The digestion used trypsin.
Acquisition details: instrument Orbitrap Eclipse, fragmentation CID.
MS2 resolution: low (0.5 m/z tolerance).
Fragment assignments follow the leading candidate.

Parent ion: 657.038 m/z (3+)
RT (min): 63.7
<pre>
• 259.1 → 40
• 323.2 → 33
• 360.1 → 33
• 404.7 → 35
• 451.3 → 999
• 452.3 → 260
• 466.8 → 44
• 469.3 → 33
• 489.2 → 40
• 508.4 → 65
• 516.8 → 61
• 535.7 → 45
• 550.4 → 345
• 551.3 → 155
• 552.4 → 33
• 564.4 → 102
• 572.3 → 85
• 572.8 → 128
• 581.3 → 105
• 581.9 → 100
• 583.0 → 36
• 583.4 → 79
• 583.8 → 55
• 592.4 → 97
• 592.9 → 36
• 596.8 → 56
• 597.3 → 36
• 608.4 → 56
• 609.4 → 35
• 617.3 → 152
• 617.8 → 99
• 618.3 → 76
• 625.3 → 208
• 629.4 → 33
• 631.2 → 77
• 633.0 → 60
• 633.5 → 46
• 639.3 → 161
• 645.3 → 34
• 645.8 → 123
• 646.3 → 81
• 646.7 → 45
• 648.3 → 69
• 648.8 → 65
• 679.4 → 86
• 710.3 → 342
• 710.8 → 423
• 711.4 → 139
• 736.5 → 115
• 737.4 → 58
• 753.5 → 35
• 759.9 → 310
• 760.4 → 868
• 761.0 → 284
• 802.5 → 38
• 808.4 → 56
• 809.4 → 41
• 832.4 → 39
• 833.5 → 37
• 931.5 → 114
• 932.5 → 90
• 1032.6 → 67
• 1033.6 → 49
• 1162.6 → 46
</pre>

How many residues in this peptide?
The peptide has 12 residues.

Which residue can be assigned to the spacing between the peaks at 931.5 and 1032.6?
The peaks are 101.1 apart, matching threonine (T) with residue mass 101.0.

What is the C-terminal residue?
K, lysine.

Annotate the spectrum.
y1 451.3
y2 550.4
y3 679.4
y4 808.4
y5^2+ 469.3
b3 646.3
b5 832.4
b6 931.5
b7 1032.6
b7^2+ 516.8
b8^2+ 581.3
b9^2+ 645.8
b10^2+ 710.8
b11^2+ 759.9
b8-18^2+ 572.3
y8-17^2+ or y8-18^2+ 625.3
y1 13C 452.3
y2 13C 551.3
b7 13C 1033.6

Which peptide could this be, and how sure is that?
[TMTpro]-IVEGEVTEEEVK[TMTpro]
ID confidence: 99%

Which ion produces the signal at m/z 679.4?
What appears at m/z 679.4 is y3, namely the last 3 residues (EVK), charge 1+.